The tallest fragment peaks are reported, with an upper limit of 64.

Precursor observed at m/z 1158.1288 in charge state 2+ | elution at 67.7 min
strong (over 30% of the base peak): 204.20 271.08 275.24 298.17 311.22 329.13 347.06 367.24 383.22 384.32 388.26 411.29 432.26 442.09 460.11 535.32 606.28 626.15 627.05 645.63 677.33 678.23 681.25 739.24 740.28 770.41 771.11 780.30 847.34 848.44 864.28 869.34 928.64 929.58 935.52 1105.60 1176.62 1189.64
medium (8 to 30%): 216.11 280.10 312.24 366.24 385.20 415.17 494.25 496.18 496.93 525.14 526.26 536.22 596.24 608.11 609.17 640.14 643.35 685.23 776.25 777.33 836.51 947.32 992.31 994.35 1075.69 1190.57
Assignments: 204.20 [y2], 275.24 [y3], 388.26 [y4], 535.32 [y5], 606.28 [y6], 677.33 [y7], 776.25 [y8], 847.34 [y9], 1075.69 [y11], 1189.64 [y12], 994.35 [y20^2], 329.13 [b4], 460.11 [b5], 442.09 [b5-18], 640.14 [b7-18], 739.24 [b8-18], 928.64 [y19^2 or y10-18], 536.22 [y5 isotope], 740.28 [b8-18 isotope], 848.44 [y9 isotope], 1190.57 [y12 isotope]
Proposed peptide: IGGTMPTVLNAANEVAVAAFLAGK 99%
Mods: none
Matched intensity: 39%
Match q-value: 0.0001
Neutral mass: 2314.243 Da
Residues whose order the peaks leave open: I1-T4, P6-A12, E14-V15, G23-K24

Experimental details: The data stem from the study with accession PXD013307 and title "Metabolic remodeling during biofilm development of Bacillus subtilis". Organism: Bacillus subtilis subsp. subtilis NCIB 3610 = ATCC 6051 = DSM 10. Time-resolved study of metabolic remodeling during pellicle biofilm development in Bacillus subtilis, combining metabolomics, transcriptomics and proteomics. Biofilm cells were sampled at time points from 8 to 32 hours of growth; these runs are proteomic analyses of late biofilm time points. Experimental condition: strain: NCIB 3610; material: pellicle biofilm cells; time: 32 h. Enzyme: trypsin. Fragmentation by HCD. Fragment tolerance: 0.5 m/z.